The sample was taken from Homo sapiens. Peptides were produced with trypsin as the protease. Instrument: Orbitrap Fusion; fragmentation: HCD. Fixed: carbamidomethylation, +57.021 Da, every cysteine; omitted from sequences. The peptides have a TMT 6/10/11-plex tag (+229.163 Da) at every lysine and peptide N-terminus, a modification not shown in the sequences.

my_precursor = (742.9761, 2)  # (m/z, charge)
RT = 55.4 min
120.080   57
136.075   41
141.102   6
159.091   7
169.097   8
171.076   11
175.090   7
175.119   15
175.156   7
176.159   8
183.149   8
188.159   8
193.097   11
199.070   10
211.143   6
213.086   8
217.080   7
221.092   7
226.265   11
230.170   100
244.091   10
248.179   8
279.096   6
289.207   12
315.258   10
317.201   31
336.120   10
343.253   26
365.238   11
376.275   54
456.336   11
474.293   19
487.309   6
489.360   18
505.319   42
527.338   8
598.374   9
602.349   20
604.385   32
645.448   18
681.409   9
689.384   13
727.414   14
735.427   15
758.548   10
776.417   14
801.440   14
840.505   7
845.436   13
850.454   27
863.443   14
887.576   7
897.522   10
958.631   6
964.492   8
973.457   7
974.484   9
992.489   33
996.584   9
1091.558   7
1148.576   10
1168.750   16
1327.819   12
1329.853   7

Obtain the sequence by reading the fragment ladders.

At charge 2+, a precursor m/z of 742.9761 gives a neutral mass of 1483.938 Da.

Take water plus a proton (19.018) as the start and read the y series from the C-terminus:
y1 376.275: +357.257 = K(+229.16)
y2 489.360: +113.085 = L/I
y(n) 645.448: +156.088 = a gap (could be R, or G + V, in either order)
y(n) 887.576: +242.128 = a gap (could be E + L/I, in either order)
y(n) 1168.750: +281.174 = an unassigned stretch
From the last y ion up to MH+: 316.19 = S with the terminal +229.16

b series, read from the N-terminus, beginning at a proton (1.007):
b1 317.201: +316.194 = S with the terminal +229.16
b3 527.338: +210.137 = a gap (could be L/I + P, in either order)
b4 598.374: +71.036 = A
b5 727.414: +129.040 = E
b6 840.505: +113.091 = L/I
b7 897.522: +57.017 = G
b8 996.584: +99.062 = V
From the last b ion to the whole peptide (MH+ - H2O): 470.35 = a gap (could be K(+229.16) + L/I, in either order)

Result: S<gap 210.137>AELGVLK, incomplete where a mass is shown. L = Leu or Ile.

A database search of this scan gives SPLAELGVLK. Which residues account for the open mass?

PL accounts for the 210.137 gap (calc. 210.137).
Whole peptide: calculated 1483.938 Da, measured 1483.938.

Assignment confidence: confident
Assigned peaks:
- 230.170: cleaved tag
- 289.207: a1
- 317.201: b1
- 376.275: y1
- 489.360: y2
- 527.338: b3
- 598.374: b4
- 645.448: y4
- 727.414: b5
- 840.505: b6
- 887.576: y6
- 897.522: b7
- 996.584: b8
- 1168.750: y9